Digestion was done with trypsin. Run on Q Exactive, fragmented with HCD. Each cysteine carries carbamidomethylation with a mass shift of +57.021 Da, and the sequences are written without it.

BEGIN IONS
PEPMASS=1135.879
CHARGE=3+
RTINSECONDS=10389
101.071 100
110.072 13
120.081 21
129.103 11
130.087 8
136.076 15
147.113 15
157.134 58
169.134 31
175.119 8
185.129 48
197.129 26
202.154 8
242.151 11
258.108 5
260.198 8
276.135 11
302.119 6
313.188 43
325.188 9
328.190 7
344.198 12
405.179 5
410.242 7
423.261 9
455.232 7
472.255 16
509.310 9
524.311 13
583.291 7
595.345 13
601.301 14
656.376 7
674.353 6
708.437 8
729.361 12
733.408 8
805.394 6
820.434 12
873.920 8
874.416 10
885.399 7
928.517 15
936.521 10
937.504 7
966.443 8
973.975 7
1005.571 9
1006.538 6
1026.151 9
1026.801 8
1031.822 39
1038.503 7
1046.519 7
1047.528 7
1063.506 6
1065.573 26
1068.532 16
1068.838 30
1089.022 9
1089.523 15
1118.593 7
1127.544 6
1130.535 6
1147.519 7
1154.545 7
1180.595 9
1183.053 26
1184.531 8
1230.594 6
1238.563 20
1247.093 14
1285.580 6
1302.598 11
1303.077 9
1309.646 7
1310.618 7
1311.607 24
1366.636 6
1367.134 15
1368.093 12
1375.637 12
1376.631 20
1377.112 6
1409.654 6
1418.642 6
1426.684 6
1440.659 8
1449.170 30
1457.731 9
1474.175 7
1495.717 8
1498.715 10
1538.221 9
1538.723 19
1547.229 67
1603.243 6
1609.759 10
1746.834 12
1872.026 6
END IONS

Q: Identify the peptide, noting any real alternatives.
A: ALQPVFQEQGMTETVHNWEDHGYLATYIK (confidence 0.99)

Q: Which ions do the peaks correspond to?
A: 101.071 Imm-Q, 110.072 Imm-H, 120.081 Imm-F, 129.103 y1-H2O, 130.087 y1-NH3, 136.076 Imm-Y, 147.113 y1, 157.134 a2, 169.134 internal PV-CO, 185.129 b2, 197.129 internal PV, 242.151 internal LQ, 258.108 internal QE, 260.198 y2, 276.135 internal FQ, 313.188 b3, 325.188 internal QPV, 344.198 internal PVF, 405.179 internal FQE, 410.242 b4, 423.261 y3, 472.255 internal QPVF, 509.310 b5, 524.311 y4, 595.345 y5, 601.301 internal PVFQE, 656.376 b6, 708.437 y6, 729.361 internal PVFQEQ, 805.394 y13^2, 873.920 y14^2, 874.416 y14^2 M+1, 928.517 y8, 973.975 y16^2, 1031.822 y26^3, 1038.503 y17^2, 1065.573 y9, 1089.022 y18^2, 1089.523 y18^2 M+1, 1154.545 y19^2, 1180.595 y10, 1183.053 y20^2, 1238.563 y21-NH3^2, 1247.093 y21^2, 1302.598 y22-H2O^2, 1303.077 y22-NH3^2, 1309.646 y11, 1311.607 y22^2, 1366.636 y23-H2O^2, 1367.134 y23-NH3^2, 1375.637 y23^2, 1440.659 y24-NH3^2, 1449.170 y24^2, 1495.717 y12, 1498.715 y25^2, 1538.221 y26-H2O^2, 1538.723 y26-NH3^2, 1547.229 y26^2, 1609.759 y13, 1746.834 y14